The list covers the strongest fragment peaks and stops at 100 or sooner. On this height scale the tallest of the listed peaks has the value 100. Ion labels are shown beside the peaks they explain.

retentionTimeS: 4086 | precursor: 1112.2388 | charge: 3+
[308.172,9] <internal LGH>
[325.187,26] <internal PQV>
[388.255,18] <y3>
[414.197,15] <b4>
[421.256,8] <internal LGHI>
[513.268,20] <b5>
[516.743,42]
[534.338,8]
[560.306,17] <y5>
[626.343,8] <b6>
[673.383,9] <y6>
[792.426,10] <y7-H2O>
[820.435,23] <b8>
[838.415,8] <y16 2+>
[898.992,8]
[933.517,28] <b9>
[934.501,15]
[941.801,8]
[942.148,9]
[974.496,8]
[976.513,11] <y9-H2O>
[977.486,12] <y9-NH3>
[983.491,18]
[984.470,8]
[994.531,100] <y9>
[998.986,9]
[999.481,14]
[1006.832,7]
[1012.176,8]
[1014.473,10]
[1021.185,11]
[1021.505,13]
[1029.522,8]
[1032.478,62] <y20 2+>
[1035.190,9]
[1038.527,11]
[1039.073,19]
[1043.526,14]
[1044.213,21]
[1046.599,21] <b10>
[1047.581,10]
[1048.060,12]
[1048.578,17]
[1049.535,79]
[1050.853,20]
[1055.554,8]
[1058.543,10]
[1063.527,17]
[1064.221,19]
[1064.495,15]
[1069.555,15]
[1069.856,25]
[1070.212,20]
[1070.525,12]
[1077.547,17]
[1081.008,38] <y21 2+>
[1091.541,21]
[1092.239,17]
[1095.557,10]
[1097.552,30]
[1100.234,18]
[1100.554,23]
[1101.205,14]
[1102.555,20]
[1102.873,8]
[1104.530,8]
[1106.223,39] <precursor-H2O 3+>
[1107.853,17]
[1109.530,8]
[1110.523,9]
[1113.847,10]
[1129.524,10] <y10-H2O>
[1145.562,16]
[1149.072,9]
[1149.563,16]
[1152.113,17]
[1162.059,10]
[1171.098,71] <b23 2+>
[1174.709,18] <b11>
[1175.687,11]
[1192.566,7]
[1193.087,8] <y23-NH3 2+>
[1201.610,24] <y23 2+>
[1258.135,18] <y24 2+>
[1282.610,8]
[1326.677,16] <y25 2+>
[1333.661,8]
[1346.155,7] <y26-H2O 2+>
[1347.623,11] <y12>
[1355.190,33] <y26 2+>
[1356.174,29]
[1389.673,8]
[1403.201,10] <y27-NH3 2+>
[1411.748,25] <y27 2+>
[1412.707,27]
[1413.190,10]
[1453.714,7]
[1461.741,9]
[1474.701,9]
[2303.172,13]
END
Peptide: TSPQVLGHILKPGTTESGALSLDPSHIGDLQK plus a potassium ion in place of a proton (+37.956 Da), site not determined
Posterior probability: 40%

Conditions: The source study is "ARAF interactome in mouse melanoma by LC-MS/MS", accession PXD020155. The sample analysed here came from Mus musculus. Experimental condition: strain: NRAS-mutated mouse melanoma cells; material: cultured melanoma cells; medium: HAM F-12 with 10% fetal bovine serum; extract: anti-ARAF immunoprecipitation, on-bead tryptic digest. Protein cleavage by trypsin. Instrument used: Q Exactive HF-X. Fragmentation used: HCD.